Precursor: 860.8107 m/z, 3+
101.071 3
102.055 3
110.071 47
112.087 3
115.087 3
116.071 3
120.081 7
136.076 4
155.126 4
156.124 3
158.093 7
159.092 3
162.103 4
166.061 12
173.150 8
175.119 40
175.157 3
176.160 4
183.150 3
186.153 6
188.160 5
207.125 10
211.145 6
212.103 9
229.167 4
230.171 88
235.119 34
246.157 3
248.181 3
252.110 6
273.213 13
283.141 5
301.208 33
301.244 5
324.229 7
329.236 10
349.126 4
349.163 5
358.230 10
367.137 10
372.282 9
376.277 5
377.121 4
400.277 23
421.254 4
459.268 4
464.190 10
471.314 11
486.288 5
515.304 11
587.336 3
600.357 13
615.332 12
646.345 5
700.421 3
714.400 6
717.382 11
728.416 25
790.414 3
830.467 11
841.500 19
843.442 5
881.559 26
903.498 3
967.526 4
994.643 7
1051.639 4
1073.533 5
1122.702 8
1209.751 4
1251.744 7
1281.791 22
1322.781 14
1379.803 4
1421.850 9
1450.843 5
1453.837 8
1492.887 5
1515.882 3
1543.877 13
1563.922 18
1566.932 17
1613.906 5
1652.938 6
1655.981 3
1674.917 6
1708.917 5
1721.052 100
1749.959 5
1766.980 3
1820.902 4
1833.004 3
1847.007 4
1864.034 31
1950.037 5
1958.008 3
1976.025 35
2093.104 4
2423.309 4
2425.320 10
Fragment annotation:
ion	m/z
y1+ +R	175.119
y9+	1379.803
y10+ +A	1450.843
y11+ +Y	1613.906
b1+ +(+229.16)-V	329.236
b2+ +A	400.277
b3+ +D	515.304
b4+ +M	646.345
b5+ +A	717.382
b6+ +L	830.467
b7+ +H	967.526
b13+	1950.037
y1-NH3+	158.093
y6-NH3+	728.416
y13-NH3+	1847.007
a1+	301.244
a2+	372.282
immonium H	110.071
immonium R-NH3	112.087
immonium Y	136.076
tag ion	230.171
Suggested sequence: (+229.16)-VADMALHYANK(+229.16)YNIMLVR
Certainty: 0.99
Formula: C111[13C]8H192N28[15N]2O29S2
Monoisotopic mass: 2579.4122 Da
Bonds covered: 11 of 17
Protein's organism: Homo sapiens
Neutral mass: 2579.410 Da

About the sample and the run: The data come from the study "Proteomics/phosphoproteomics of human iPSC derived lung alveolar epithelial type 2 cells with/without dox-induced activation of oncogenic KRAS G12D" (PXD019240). Biological source: Homo sapiens. Recorded for this sample: strain: iPSC line with NKX2-1 GFP and SFTPC tdTomato reporters; material: iPSC-derived alveolar epithelial type 2 cells; genotype: doxycycline-inducible KRAS G12D in AAVS1; extract: whole proteome; tmt mix: doxycycline vs vehicle. The protease here was trypsin. Analysis was carried out on Q Exactive HF-X. Where isotope peaks gave a fragment's charge, it was converted to its singly charged m/z.